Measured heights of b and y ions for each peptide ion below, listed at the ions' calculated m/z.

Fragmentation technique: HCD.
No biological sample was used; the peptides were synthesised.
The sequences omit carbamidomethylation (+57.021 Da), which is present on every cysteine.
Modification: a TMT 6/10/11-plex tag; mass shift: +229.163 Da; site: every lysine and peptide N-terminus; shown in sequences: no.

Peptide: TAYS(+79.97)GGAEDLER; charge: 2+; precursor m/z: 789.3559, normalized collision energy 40
(175.12) 100 = y1;
(304.16) 7 = y2;
(331.22) 43 = b1;
(402.26) 32 = b2;
(417.25) 75 = y3;
(532.27) 17 = y4;
(565.32) 10 = b3;
(661.32) 5 = y5;
(732.35) 5 = y6;
(846.40) 14 = y8

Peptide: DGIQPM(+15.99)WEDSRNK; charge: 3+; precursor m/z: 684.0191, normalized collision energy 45
(323.71) 5 = y3(2+);
(345.20) 38 = b1;
(367.23) 100 = y4(2+);
(376.28) 32 = y1;
(402.22) 72 = b2;
(424.74) 7 = y5(2+);
(490.32) 34 = y2;
(515.30) 89 = b3;
(582.30) 6 = y7(2+);
(643.36) 94 = b4;
(646.42) 2 = y3;
(733.45) 28 = y4;
(740.41) 8 = b5;
(848.48) 4 = y5;
(977.52) 5 = y6;
(1163.60) 7 = y7

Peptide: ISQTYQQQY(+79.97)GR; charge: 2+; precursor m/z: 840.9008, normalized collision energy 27
(175.12) 19 = y1;
(232.14) 14 = y2;
(343.25) 100 = b1;
(430.29) 25 = b2;
(475.17) 13 = y3;
(558.34) 33 = b3;
(603.23) 13 = y4;
(659.39) 25 = b4;
(731.29) 11 = y5;
(822.46) 34 = b5;
(859.35) 8 = y6;
(950.51) 25 = b6;
(1022.41) 10 = y7;
(1078.57) 14 = b7;
(1123.46) 16 = y8;
(1206.63) 9 = b8;
(1338.55) 53 = y10;
(1506.68) 8 = b10

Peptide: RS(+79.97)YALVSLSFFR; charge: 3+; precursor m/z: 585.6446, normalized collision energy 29
(175.12) 13 = y1;
(277.14) 35 = b2(2+);
(358.67) 14 = b3(2+);
(394.19) 100 = b4(2+);
(450.73) 88 = b5(2+);
(469.26) 9 = y3;
(500.26) 63 = b6(2+);
(543.78) 6 = b7(2+);
(556.29) 31 = y4;
(669.37) 22 = y5;
(756.40) 74 = y6;
(790.91) 5 = b11(2+);
(855.47) 50 = y7;
(968.56) 34 = y8;
(1039.59) 10 = y9;
(1202.66) 12 = y10

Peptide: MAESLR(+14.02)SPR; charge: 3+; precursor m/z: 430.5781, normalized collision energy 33
(175.12) 33 = y1;
(272.17) 20 = y2;
(321.71) 9 = y5(2+);
(359.20) 48 = y3;
(361.21) 21 = b1;
(365.22) 100 = y6(2+);
(432.25) 44 = b2;
(465.26) 27 = y8(2+);
(466.27) 22 = b6(2+);
(509.78) 29 = b7(2+);
(558.31) 32 = b8(2+);
(561.29) 76 = b3;
(648.32) 59 = b4;
(761.41) 10 = b5

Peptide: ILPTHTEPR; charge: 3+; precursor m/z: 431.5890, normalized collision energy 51
(175.12) 46 = y1;
(272.17) 62 = y2;
(343.25) 100 = b1;
(401.21) 2 = y3;
(456.34) 44 = b2;
(502.26) 8 = y4;
(553.39) 2 = b3;
(639.32) 2 = y5;
(654.44) 2 = b4